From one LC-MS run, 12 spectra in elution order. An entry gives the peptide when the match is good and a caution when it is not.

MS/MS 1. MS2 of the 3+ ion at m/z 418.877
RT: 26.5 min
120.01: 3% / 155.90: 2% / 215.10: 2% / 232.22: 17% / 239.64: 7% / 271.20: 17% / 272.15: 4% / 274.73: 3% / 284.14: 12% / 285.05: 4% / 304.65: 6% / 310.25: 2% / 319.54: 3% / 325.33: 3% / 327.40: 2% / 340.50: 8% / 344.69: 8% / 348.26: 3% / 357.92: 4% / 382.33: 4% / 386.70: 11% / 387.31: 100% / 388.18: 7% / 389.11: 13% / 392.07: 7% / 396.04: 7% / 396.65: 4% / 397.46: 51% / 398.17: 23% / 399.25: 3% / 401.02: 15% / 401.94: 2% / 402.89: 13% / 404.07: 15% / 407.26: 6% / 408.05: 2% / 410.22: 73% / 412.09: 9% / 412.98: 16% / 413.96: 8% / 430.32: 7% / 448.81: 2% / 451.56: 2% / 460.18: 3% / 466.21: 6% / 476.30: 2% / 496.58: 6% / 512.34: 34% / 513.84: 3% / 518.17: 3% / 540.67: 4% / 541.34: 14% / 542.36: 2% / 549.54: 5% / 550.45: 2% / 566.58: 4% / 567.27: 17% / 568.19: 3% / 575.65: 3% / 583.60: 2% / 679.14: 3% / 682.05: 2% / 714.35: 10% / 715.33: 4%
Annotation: b7++ = 512.34; y2 = 232.22; b3 = 567.27; y5++ = 271.20; y4 = 404.07; y5 = 541.34; b3++ = 284.14; b4 = 714.35; y6++ = 344.69; b2 = 430.32; b4 isotope = 715.33; b3 isotope = 568.19; F immonium = 120.01; y5 isotope = 542.36
Assignment: [TMT6plex]-AEHFHGDGR
Match confidence: moderate

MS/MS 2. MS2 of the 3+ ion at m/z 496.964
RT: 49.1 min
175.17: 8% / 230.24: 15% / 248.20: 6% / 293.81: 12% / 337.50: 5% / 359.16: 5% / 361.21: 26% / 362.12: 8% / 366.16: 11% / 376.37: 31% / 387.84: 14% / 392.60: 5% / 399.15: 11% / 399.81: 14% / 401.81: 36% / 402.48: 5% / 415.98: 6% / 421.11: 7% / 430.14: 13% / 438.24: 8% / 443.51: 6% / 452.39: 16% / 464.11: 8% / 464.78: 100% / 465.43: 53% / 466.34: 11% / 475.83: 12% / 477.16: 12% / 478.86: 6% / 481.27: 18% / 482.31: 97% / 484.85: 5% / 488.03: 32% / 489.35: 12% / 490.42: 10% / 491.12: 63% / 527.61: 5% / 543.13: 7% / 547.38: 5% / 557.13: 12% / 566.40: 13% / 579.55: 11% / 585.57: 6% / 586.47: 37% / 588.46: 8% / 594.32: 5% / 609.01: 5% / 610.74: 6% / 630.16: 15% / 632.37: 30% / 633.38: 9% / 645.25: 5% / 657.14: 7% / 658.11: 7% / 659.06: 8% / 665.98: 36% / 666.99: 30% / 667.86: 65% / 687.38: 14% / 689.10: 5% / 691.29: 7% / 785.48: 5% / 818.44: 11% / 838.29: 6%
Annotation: p-H2O+++ = 491.12; y3 = 586.47; b5++ = 401.81; y1 = 376.37; b6++ = 452.39; y4 = 687.38; y5-H2O++ = 399.81; y2 = 489.35; b8++ = 557.13; y3++ = 293.81
Assignment: [TMT6plex]-TGREETPLK[TMT6plex]
Match confidence: high
Calculated mass: 1487.8713 Da
Intensity explained: 23%
Source protein: Transcription elongation factor SPT5 (PAPYR_9632, A0ABQ8U7U9)
Protein's organism: Paratrimastix pyriformis

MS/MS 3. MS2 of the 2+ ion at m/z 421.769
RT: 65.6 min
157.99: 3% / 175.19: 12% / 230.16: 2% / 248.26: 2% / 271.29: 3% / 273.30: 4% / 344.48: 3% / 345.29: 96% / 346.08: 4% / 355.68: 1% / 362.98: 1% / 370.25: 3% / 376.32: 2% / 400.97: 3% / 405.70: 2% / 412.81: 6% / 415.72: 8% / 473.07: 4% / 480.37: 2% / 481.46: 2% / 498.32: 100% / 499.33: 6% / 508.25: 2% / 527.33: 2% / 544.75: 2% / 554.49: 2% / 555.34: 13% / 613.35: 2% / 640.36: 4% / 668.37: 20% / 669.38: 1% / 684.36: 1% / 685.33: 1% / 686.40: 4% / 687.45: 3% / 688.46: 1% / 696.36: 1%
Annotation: none made
Assignment: no peptide assigned

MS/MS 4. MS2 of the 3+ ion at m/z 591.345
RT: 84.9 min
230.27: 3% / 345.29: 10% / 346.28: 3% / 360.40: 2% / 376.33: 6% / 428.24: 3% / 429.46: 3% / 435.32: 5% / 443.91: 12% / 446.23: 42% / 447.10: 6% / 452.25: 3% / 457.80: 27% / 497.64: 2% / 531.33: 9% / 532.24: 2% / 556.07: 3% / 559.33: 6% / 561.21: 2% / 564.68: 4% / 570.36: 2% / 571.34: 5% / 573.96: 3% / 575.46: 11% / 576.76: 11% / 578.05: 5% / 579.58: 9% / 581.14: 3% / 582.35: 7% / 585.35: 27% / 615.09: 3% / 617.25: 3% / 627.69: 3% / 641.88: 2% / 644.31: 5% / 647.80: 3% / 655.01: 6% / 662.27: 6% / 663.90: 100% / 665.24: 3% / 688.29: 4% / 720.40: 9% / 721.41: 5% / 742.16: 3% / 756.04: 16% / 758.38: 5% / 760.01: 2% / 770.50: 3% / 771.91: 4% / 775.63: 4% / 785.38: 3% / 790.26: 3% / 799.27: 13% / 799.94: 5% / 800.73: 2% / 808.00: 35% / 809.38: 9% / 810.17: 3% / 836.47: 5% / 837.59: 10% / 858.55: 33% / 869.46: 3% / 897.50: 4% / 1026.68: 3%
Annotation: b10++ = 663.90; y4 = 446.23; y8 = 858.55; b6++ = 457.80; p-H2O+++ = 585.35; b12++ = 756.04; b13++ = 799.27; y12+++ = 443.91; b11++ = 720.40; b3 = 531.33; y6 = 662.27; y4 isotope = 447.10; b5 = 758.38; b6-NH3 = 897.50; y4-H2O = 428.24; b3 isotope = 532.24; y5 = 561.21
Assignment: [TMT6plex]-TLSLNRPVTDLASR
Match confidence: very high
Calculated mass: 1771.0155 Da
Intensity explained: 57%
Source protein: Lysosomal alpha-mannosidase (PAPYR_630, A0ABQ8UYI2)
Protein's organism: Paratrimastix pyriformis

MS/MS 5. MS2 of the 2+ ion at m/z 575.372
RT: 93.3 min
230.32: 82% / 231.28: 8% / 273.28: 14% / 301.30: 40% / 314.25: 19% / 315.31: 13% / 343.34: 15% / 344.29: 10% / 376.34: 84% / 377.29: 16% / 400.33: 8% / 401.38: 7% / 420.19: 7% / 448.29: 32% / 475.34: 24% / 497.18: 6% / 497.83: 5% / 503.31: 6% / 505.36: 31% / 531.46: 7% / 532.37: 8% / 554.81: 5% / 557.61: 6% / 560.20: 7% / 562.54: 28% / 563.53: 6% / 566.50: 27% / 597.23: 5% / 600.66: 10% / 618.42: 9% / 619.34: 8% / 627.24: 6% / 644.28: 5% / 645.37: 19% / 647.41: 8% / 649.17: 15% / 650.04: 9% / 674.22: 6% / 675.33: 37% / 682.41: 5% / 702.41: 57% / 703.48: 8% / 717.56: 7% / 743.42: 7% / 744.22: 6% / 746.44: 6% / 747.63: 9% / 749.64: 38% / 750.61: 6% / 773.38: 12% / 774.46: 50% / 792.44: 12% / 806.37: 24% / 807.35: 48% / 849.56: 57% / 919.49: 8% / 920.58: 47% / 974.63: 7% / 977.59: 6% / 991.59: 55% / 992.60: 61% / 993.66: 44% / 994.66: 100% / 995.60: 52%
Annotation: y1 = 376.34; y6 = 849.56; y5 = 702.41; b6 = 774.46; b1 = 301.30; b5 = 675.33; b2 = 448.29; b3 = 505.36; b4 = 562.54; p-H2O++ = 566.50; y2 = 475.34; y4 = 645.37; y1 isotope = 377.29; a1 = 273.28; a5 = 647.41; y5 isotope = 703.48; a2 = 420.19; b4 isotope = 563.53; a6 = 746.44
Assignment: [TMT6plex]-AFGGLVK[TMT6plex]
Match confidence: high
Calculated mass: 1148.7323 Da
Intensity explained: 40%
Source protein: Telomere length regulation protein conserved domain-containing protein (PAPYR_6930, A0ABQ8UE57)
Protein's organism: Paratrimastix pyriformis

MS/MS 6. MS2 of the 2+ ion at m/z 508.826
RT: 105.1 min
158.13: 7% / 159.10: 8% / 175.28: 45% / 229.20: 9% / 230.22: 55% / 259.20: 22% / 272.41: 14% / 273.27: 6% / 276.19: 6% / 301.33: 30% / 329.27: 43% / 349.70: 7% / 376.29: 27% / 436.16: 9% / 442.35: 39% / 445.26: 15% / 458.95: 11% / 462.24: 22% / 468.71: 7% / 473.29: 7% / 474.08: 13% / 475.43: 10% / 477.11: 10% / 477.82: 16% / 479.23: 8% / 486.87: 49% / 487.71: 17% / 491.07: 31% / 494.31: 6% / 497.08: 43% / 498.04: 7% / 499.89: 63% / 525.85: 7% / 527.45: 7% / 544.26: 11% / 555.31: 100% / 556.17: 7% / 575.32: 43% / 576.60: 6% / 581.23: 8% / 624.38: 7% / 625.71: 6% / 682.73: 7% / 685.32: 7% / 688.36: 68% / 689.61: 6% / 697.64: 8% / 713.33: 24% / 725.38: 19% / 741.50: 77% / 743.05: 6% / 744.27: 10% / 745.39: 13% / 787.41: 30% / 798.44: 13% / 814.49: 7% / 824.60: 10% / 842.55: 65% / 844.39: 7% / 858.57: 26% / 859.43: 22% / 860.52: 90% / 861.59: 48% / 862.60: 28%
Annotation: b3 = 555.31; y6 = 688.36; b6 = 842.55; p-H2O++ = 499.89; y1 = 175.28; b1 = 329.27; y5 = 575.32; b2 = 442.35; a1 = 301.33; y4 = 462.24; b5-H2O = 725.38; y4-NH3 = 445.26; b6-H2O = 824.60; y1-NH3 = 158.13; a3 = 527.45; a6 = 814.49; b3 isotope = 556.17
Assignment: [TMT6plex]-VLLGMVR
Match confidence: low

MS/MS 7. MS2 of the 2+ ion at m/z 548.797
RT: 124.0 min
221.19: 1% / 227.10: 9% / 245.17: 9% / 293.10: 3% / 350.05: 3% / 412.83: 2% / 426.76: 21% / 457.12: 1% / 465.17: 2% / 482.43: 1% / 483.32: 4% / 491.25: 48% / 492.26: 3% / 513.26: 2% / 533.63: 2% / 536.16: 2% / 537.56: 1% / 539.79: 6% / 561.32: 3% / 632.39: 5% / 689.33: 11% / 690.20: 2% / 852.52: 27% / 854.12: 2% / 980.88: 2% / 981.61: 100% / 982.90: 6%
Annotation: b7 = 981.61; b6 = 852.52; b5 = 689.33; y2-H2O = 227.10; y2 = 245.17; p-H2O++ = 539.79; b4 = 632.39; b3 = 561.32; b5 isotope = 690.20
Assignment: [TMT6plex]-IAFAGYEP
Match confidence: high
Calculated mass: 1095.5804 Da
Intensity explained: 62%
Source protein: Zinc transporter (PAPYR_2460, A0ABQ8UPB4)
Protein's organism: Paratrimastix pyriformis

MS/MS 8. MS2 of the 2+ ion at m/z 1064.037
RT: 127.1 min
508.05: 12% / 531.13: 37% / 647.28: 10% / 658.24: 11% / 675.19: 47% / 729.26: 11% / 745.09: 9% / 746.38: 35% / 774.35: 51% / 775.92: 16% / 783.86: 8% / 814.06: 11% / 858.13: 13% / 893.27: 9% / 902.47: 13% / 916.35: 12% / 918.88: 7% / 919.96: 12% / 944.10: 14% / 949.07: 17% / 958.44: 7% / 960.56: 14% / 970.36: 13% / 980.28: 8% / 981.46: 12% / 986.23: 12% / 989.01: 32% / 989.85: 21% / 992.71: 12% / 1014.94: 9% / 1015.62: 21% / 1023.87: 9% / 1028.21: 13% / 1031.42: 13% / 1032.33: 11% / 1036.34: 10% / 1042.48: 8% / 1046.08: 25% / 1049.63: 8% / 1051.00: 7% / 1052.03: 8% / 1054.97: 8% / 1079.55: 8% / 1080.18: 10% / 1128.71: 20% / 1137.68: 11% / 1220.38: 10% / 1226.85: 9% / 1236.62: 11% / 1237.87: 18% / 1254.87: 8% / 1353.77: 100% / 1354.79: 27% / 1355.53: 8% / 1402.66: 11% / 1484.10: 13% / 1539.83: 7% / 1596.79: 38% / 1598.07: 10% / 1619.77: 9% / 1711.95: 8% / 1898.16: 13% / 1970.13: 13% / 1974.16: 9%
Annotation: y13 = 1353.77; b5 = 774.35; b4 = 675.19; y16 = 1596.79; b2 = 531.13; a5 = 746.38; y13 isotope = 1354.79; y4 = 508.05; a4 = 647.28; y10 = 1036.34; b14 = 1619.77; p-H2O++ = 1054.97; y17 = 1711.95; y15 = 1539.83
Assignment: [TMT6plex]-WDGSVPGYLAGSAEYAVR
Match confidence: high
Calculated mass: 2126.0636 Da
Intensity explained: 40%
Source protein: Uncharacterized protein (PAPYR_9201, A0ABQ8U8Z6)
Protein's organism: Paratrimastix pyriformis

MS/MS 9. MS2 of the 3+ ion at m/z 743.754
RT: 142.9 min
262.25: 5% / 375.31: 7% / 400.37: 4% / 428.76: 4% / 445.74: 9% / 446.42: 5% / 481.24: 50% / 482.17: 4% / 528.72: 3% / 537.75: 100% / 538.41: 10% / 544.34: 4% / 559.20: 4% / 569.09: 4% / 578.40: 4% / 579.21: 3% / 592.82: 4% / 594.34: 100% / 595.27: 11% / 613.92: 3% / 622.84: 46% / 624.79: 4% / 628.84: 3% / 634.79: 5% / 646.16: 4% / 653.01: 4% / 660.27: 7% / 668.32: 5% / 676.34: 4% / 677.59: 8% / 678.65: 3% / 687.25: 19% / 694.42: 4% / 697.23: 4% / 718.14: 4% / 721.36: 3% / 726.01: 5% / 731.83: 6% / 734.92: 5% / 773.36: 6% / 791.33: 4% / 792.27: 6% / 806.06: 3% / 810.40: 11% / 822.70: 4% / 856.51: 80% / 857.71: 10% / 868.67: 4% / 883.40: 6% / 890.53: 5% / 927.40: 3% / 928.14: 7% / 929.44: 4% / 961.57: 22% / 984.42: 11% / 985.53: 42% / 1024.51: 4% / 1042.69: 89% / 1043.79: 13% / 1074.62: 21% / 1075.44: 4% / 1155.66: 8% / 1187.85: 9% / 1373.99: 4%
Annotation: b8++ = 594.34; b7++ = 537.75; y6 = 1042.69; y5 = 856.51; b6++ = 481.24; b6 = 961.57; b7 = 1074.62; b9++ = 687.25; y6 isotope = 1043.79; y5 isotope = 857.71; b8 = 1187.85; y7 = 1155.66; y7++ = 578.40; b7 isotope = 1075.44
Assignment: [TMT6plex]-MAQNMRLLWLTEHK[TMT6plex]
Match confidence: moderate

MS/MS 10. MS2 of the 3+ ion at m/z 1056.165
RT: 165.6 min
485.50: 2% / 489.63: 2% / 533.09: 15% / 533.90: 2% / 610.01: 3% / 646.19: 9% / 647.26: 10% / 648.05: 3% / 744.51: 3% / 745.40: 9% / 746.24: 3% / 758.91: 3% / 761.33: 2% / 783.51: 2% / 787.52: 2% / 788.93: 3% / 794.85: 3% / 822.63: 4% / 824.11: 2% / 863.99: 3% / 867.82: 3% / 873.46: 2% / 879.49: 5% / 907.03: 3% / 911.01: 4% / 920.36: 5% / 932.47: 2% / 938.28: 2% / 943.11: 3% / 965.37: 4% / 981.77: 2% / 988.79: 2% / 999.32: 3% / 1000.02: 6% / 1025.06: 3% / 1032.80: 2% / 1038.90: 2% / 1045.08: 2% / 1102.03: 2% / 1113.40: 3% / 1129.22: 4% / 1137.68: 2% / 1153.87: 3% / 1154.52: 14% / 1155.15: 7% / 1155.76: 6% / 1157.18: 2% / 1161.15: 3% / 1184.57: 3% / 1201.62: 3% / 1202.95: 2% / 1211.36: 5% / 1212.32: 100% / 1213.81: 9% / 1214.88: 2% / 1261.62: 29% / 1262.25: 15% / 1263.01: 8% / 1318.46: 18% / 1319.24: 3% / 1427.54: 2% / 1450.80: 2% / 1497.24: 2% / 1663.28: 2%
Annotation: y20++ = 1261.62; b4 = 533.09; y18++ = 1154.52; b6 = 745.40; b5 = 646.19; y14++ = 943.11; b6 isotope = 746.24; b15++ = 907.03; y24++ = 1497.24; b4 isotope = 533.90
Assignment: [Acetyl]-MDDELVDPVILQLEC[Carbamidomethyl]DGDHPNDDLK[TMT6plex]
Match confidence: high
Calculated mass: 3165.4685 Da
Intensity explained: 23%
Source protein: Uncharacterized protein (PAPYR_3922, A0ABQ8USZ8)
Protein's organism: Paratrimastix pyriformis

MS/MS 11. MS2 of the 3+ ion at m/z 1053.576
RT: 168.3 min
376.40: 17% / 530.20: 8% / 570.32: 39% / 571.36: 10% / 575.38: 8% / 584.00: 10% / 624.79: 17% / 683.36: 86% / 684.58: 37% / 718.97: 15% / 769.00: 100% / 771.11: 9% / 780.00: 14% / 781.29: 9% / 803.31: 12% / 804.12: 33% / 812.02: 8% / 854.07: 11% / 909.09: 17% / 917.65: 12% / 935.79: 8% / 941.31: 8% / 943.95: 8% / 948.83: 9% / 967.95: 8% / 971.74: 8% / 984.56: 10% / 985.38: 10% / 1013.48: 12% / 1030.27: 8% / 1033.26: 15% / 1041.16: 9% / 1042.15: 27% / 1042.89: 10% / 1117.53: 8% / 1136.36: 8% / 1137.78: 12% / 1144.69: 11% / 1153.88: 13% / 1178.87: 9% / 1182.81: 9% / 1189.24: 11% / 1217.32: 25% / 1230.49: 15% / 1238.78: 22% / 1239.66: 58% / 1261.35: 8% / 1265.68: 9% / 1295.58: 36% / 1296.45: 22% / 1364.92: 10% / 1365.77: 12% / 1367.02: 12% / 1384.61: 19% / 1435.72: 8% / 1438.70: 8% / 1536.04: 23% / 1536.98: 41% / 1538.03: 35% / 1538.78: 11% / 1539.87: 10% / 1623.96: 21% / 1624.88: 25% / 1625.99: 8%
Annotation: y6 = 683.36; b13 = 1536.98; y5 = 570.32; b23++ = 1295.58; b13 isotope = 1538.03; b14 isotope = 1624.88; y14 = 1536.04; b22++ = 1238.78; b14 = 1623.96; b20++ = 1153.88; b20-H2O++ = 1144.69; y5 isotope = 571.36; b11 = 1364.92; b10 = 1265.68; b12 = 1435.72; y13 = 1438.70; y9-NH3 = 935.79; y15++ = 812.02
Assignment: [TMT6plex]-YMGVVEGNSVVATSPPIEFVGILPGIQR
Match confidence: high
Calculated mass: 3157.7048 Da
Intensity explained: 36%
Source protein: Trafficking protein particle complex subunit 13 (PAPYR_2896, A0ABQ8UNB9)
Protein's organism: Paratrimastix pyriformis

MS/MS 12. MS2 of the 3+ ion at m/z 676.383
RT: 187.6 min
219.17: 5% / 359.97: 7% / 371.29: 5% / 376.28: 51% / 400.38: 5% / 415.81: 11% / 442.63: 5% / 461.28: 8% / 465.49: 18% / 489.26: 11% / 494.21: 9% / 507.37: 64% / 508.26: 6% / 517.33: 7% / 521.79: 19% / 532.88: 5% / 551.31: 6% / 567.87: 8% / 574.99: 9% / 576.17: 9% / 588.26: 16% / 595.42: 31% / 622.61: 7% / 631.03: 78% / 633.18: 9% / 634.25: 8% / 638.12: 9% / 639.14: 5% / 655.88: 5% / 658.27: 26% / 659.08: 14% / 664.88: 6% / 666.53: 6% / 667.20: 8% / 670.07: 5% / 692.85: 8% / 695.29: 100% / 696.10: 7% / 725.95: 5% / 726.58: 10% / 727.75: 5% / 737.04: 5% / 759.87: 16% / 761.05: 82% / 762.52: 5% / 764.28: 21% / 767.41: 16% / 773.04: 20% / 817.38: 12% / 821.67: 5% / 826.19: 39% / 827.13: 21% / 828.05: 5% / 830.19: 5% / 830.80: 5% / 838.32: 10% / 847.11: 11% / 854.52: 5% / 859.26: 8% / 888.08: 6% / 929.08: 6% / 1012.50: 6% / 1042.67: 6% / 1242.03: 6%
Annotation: b11++ = 695.29; b12++ = 761.05; b10++ = 631.03; y2 = 507.37; y1 = 376.28; b13++ = 826.19; b9++ = 595.42; b8++ = 521.79; b7++ = 465.49; y4 = 767.41; b13-H2O++ = 817.38; y13-H2O++ = 847.11; y2-H2O = 489.26; b6++ = 415.81; y5 = 838.32; y3 = 638.12; b8 = 1042.67; y2 isotope = 508.26; y9++ = 655.88
Assignment: [TMT6plex]-SDTALIVLFAEMMK[TMT6plex]
Match confidence: very high
Calculated mass: 2026.1249 Da
Intensity explained: 60%
Source protein: CMP-sialic acid transporter 1 (PAPYR_8583, A0ABQ8UHI2)
Protein's organism: Paratrimastix pyriformis

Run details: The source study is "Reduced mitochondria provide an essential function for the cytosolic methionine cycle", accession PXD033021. organism=Paratrimastix pyriformis. Sample details: material: cells; tmt channels: differential centrifugation subcellular fractions (LOPIT). The protein sample was treated with trypsin for digestion. Fragment spectra were generated by CID and measured on Orbitrap Fusion. Low-resolution MS/MS; allow 0.5 m/z on fragment masses.